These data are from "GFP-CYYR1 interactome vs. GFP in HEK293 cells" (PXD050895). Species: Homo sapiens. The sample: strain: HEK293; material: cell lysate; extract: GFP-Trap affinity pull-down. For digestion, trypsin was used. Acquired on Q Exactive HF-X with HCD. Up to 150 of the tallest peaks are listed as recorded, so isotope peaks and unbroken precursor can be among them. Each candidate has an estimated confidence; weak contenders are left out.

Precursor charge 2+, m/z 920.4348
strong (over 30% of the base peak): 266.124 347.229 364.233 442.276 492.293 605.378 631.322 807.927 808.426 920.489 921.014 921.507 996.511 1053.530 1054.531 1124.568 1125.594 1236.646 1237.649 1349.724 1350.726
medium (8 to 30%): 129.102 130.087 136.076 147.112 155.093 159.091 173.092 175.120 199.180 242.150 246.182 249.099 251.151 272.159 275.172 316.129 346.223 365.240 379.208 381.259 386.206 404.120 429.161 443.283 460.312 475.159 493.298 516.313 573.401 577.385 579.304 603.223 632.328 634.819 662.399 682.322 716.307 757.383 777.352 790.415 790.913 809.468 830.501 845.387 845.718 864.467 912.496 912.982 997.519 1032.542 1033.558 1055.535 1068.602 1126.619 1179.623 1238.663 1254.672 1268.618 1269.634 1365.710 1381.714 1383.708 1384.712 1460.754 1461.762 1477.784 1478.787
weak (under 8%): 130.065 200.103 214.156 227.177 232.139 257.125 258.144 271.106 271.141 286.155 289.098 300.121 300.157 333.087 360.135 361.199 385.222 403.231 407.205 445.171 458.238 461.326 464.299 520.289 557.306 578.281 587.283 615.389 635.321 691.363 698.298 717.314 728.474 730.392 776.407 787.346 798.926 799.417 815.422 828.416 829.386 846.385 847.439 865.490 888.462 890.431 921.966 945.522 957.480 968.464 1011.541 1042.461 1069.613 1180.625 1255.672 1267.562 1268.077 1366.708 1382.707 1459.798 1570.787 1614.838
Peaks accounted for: 1053.530 y(11) | 442.276 y(4) | 1124.568 y(12) | 996.511 y(10) | 1054.531 y(11) iso1 | 404.120 b(5) | 475.159 b(6) | 716.307 b(8) | 997.519 y(10) iso1 | 1365.710 y(14) | 175.120 y(1) | 443.283 y(4) iso1 | 603.223 b(7) | 242.150 int(LAG) | 757.383 y(7) | 1055.535 y(11) iso2 | 200.103 int(GAA) | 333.087 b(4) | 289.098 int(CGGA) | 232.139 y(2) | 787.346 b(9) | 1366.708 y(14) iso1 | 698.298 b(8)-H2O | 257.125 int(GGAA) | 557.306 y(5) | 828.416 y(8) | 717.314 b(8) iso1 | 271.141 int(AAQ)
Candidates:
- DCGGAAQLAGPAAEADPLGR (firm)
Chemical formula: C75H122N24O28S
Calculated monoisotopic mass: 1838.8581 Da
Precursor error: -1.7 ppm
Intensity explained: 20%
Bonds covered: 13 of 19
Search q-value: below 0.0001
Protein match: E3 ubiquitin-protein ligase RNF114 (RNF114, Q9Y508)
Observed mass: 1838.855 Da
Further peaks fit a co-eluting peptide: TAVWEEGPGGELVIQQK [z=2] - 147.112 y(1) | 173.092 b(2) | 272.159 b(3) | 275.172 y(2) | 403.231 y(3) | 458.238 b(4) | 516.313 y(4) | 587.283 b(5) | 1068.602 y(10) | 1254.672 y(12) | 1383.708 y(13)